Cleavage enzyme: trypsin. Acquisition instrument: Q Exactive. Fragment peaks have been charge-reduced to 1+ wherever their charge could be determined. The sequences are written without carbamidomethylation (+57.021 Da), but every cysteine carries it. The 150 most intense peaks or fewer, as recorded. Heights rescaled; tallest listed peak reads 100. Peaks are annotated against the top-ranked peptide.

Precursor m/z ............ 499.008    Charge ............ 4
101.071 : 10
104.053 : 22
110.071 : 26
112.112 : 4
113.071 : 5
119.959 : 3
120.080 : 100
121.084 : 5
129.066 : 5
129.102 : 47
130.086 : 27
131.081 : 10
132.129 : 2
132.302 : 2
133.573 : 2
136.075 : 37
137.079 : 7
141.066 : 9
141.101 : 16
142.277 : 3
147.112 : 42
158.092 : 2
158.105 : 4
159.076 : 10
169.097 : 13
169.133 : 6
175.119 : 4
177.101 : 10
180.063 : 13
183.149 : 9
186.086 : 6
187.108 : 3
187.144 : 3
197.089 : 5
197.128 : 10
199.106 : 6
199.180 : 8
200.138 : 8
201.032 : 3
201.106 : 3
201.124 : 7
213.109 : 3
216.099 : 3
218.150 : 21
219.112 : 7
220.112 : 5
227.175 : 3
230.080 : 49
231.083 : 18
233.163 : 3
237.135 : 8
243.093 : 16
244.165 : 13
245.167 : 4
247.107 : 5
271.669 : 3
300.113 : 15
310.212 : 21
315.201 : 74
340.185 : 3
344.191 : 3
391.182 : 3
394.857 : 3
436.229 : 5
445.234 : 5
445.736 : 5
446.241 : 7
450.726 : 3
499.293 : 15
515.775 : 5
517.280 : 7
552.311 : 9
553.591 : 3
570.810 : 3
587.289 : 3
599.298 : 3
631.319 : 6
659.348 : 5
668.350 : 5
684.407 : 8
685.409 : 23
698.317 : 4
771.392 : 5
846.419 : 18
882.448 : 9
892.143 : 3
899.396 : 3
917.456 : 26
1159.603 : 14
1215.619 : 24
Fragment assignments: 147.112: y1, 218.150: y2, 315.201: y3, 158.105: y3^2+, 446.241: y4, 517.280: y5, 631.319: y6, 882.448: y16^2+, 159.076: b2, 846.419: b8, 917.456: b9, 515.775: b10^2+, 1215.619: b12, 129.102: y1-H2O, 130.086: y1-NH3, 200.138: y2-H2O, 201.124: y2-NH3, 141.066: b2-H2O, 131.081: a2, 141.101: internal PA-CO, 158.092: internal QG-CO, 169.097: internal PA, 186.086: internal QG, 101.071: imm Q, 104.053: imm M, 110.071: imm H, 120.080: imm F, 121.084: imm F M+1
Call: GTATLHQHALQGFNAMPAK (low, 50%); GTATLHQHAIQGFNAMPAK (low, 50%)
I/L variants: identical fragment masses.
Measured neutral mass: 1992.003 Da